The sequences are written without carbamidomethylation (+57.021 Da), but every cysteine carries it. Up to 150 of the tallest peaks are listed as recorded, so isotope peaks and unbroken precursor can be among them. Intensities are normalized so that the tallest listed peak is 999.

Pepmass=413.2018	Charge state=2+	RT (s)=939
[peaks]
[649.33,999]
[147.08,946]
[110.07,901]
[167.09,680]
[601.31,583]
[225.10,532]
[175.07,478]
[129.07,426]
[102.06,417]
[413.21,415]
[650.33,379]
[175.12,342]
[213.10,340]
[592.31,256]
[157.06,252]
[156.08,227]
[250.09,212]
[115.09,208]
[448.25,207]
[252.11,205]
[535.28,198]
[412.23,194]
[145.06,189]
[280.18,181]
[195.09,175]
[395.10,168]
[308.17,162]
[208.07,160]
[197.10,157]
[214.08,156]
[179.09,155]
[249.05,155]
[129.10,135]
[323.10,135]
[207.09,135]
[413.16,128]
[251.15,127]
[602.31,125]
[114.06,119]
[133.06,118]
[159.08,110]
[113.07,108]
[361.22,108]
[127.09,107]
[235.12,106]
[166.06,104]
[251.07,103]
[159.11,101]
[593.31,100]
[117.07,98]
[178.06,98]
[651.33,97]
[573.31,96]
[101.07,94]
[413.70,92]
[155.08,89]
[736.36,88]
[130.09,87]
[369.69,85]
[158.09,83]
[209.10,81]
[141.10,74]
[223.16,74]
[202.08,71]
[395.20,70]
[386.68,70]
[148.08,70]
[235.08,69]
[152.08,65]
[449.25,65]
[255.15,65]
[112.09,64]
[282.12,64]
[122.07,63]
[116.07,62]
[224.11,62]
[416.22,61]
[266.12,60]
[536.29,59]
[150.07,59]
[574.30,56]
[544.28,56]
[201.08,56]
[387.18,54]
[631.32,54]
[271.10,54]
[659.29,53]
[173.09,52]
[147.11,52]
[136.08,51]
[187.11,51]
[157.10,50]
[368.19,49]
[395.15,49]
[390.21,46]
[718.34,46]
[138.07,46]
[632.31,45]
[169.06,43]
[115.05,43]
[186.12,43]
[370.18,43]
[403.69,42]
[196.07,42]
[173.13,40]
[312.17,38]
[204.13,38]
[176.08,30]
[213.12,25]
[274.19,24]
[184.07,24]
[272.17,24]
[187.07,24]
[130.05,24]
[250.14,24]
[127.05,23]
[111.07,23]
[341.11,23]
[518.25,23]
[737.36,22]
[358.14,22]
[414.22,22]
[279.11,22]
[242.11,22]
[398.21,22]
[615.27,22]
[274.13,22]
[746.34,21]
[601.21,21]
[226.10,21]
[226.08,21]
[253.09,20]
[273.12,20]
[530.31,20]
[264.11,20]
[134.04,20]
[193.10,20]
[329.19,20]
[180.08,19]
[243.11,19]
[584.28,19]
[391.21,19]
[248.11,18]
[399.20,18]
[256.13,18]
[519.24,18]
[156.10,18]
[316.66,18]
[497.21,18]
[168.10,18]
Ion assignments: [(175.12, "y1 +R"), (272.17, "y2 +P"), (329.19, "y3 +G"), (416.22, "y4 +S"), (544.28, "y5 +Q"), (601.31, "y6 +G"), (369.69, "y7(2+) +H"), (225.10, "b2 +SH"), (282.12, "b3 +G"), (497.21, "b5 +QS"), (158.09, "y1-NH3"), (255.15, "y2-NH3"), (312.17, "y3-NH3"), (399.20, "y4-NH3"), (584.28, "y6-NH3"), (207.09, "b2-H2O"), (264.11, "b3-H2O"), (197.10, "a2"), (242.11, "internal SGP"), (273.12, "internal GQS"), (101.07, "immonium Q"), (110.07, "immonium H"), (112.09, "immonium R-NH3"), (111.07, "immonium H iso1"), (226.10, "b2 iso1"), (602.31, "y6 iso1")]
Rank 1: SHGQSGPR
Estimated confidence: 99%
Modified residues: none | Molecular formula: C32H52N14O12 | Calculated mass: 824.3889 Da | Backbone bonds with an ion: 7 of 7 | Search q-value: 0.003 | Measured neutral mass: 824.389 Da | Cleavage: one end was not made by the enzyme | Order not shown by the fragments: none

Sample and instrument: The sample was obtained from Homo sapiens. The sample: material: skin stratum corneum (tape strip); clinical group: actinic keratosis lesion. Enzymatic digestion was performed using trypsin. Note that the data were acquired on Q Exactive with HCD fragmentation.